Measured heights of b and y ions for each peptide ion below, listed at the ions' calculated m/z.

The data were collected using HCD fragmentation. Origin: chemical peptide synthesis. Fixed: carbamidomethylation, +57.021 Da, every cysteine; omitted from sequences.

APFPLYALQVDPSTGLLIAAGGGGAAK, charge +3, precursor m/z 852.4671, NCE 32
147.1128 119 y1+
169.0972 122 b2+
218.1499 61 y2+
316.1656 105 b3+
346.2085 49 y4+
403.2299 94 y5+
460.2514 197 y6+
517.2729 594 y7+
526.3024 64 b5+
588.3100 619 y8+
659.3471 999 y9+
689.3657 219 b6+
760.4028 195 b7+
772.4312 691 y10+
873.4869 425 b8+
885.5153 254 y11+
1001.5455 241 b9+
1055.6207 175 y13+
1100.6139 242 b10+
1215.6409 656 b11+
1340.7533 150 y16+
1557.7948 160 b15+

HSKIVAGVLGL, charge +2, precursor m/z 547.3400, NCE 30
132.1019 318 y1+
189.1234 611 y2+
225.0982 98 b2+
283.1765 18 b5++
302.2074 542 y3+
347.2057 134 b7++
353.1932 40 b3+
396.7400 999 b8++
401.2758 21 y4+
453.2820 513 b9++
458.2973 20 y5+
466.2773 130 b4+
481.7927 143 b10++
529.3344 51 y6+
565.3456 216 b5+
636.3828 162 b6+
693.4042 216 b7+
792.4727 910 b8+
869.5818 35 y9+
905.5567 230 b9+
956.6139 54 y10+
962.5782 93 b10+

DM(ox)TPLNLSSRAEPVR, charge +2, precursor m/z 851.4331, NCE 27
175.1190 189 y1+
263.0696 60 b2+
364.1173 29 b3+
371.2401 312 y3+
500.2827 25 y4+
571.3198 35 y5+
669.8781 205 y12++
720.4019 46 y13++
793.9196 999 y14++
801.3811 17 b7+
1331.6260 63 b12+
1527.7472 13 b14+

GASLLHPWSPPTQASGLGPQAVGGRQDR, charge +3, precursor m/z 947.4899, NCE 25
175.1190 64 y1+
216.0979 22 b3+
329.1819 41 b4+
442.2660 62 b5+
570.7971 12 y11++
579.3250 414 b6+
631.3270 16 y5+
676.3777 14 b7+
688.3485 8 y6+
794.3994 79 b16++
862.4570 13 b8+
897.9639 9 y18++
946.4903 144 y19++
949.4890 43 b9+
990.0063 79 y20++
1083.0459 79 y21++
1083.5654 90 y10+
1131.5724 999 y22++
1200.1018 172 y23++
1256.6438 35 y24++
1333.6753 15 b27++

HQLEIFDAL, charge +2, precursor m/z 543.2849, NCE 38
132.1019 642 y1+
203.1390 319 y2+
254.6293 17 b4++
266.1248 805 b2+
379.2088 302 b3+
508.2514 999 b4+
621.3355 816 b5+
768.4039 102 b6+
883.4308 370 b7+
954.4680 34 b8+

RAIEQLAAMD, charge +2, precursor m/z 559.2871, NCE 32
134.0448 35 y1+
265.0853 348 y2+
299.6690 86 b5++
336.1224 35 y3+
341.2296 22 b3+
356.2110 280 b6++
391.7296 221 b7++
407.1595 10 y4+
427.2481 19 b8++
470.2722 61 b4+
598.3307 358 b5+
711.4148 339 b6+
782.4519 457 b7+
853.4890 999 b8+
984.5295 30 b9+

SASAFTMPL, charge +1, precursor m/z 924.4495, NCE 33
159.0764 203 b2+
229.1547 999 y2+
246.1084 150 b3+
317.1456 163 b4+
360.1952 179 y3+
464.2140 163 b5+
565.2617 141 b6+

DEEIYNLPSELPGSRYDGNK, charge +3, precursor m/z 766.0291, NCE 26
147.1128 18 y1+
245.0768 310 b2+
261.1557 5 y2+
318.1772 61 y3+
374.1194 656 b3+
433.2041 6 y4+
487.2035 178 b4+
497.2411 55 y9++
553.7831 32 y10++
618.3044 9 y11++
650.2668 35 b5+
661.8204 35 y12++
710.3468 999 y13++
752.3686 8 y6+
764.3098 29 b6+
766.8888 439 y14++
823.9103 288 y15++
877.3938 72 b7+
896.4221 27 y8+
905.4420 686 y16++
961.9839 160 y17++
993.4749 146 y9+
1026.5052 67 y18++
1106.5588 26 y10+
1419.6863 68 y13+